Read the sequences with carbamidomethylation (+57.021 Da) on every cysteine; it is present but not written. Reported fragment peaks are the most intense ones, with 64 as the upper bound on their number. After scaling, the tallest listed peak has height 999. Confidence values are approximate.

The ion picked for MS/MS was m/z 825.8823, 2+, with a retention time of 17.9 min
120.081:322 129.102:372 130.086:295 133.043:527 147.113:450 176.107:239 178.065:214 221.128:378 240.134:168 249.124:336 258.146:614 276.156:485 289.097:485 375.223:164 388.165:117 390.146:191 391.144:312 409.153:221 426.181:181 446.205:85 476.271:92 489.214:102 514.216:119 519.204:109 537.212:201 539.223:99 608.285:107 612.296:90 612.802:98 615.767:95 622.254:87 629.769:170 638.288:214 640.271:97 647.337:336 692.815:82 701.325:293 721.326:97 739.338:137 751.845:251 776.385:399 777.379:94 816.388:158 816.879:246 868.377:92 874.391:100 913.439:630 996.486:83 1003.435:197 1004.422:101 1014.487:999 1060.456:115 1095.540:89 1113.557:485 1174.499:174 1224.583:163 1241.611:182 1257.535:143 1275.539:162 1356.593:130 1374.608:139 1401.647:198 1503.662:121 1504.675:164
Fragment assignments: y1 147.113 | y2 276.156 | y3 375.223 | y4 476.271 | y13 1503.662 | b2 249.124 | b3 409.153 | b4 537.212 | b7 874.391 | b8 1003.435 | b9 1060.456 | y1-H2O 129.102 | y1-NH3 130.086 | y2-H2O 258.146 | y11-H2O 1224.583 | y11-H2O++ 612.802 | y12-H2O++ 692.815 | b3-H2O 391.144 | b4-H2O 519.204 | b11-H2O++ 629.769 | a2 221.128 | p-H2O++ 816.879 | CQV internal 388.165 | TCQ internal 390.146 | TCQV internal 489.214 | immonium F 120.081 | immonium C(cam) 133.043 | y13 13C 1504.675
Sequence: FTCQVTHEGDTVEK
Confidence: fairly high, 90%
Lower-ranked matches: nothing close
PTMs: only the fixed ones
Mass error: +8.8 ppm
Matched intensity: 47%
Cleavages seen: 11 of 13
Precursor neutral mass: 1649.750 Da

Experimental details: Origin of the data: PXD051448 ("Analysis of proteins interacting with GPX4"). This one is from Homo sapiens. The study identifies proteins that interact with GPX4. A375 and 293T cells were infected with lentivirus encoding Flag-GPX4 or empty vector, and Flag-tagged complexes were enriched with anti-Flag magnetic beads and analysed by LC-MS/MS, with the empty vector as pull-down control in each cell line. Conditions of this sample: strain: HEK293T; material: cell lysate; genotype: overexpression of Flag-GPX4; extract: anti-Flag immunoprecipitation. Protein digestion was performed with trypsin. Spectra from LTQ Orbitrap, fragmentation method HCD.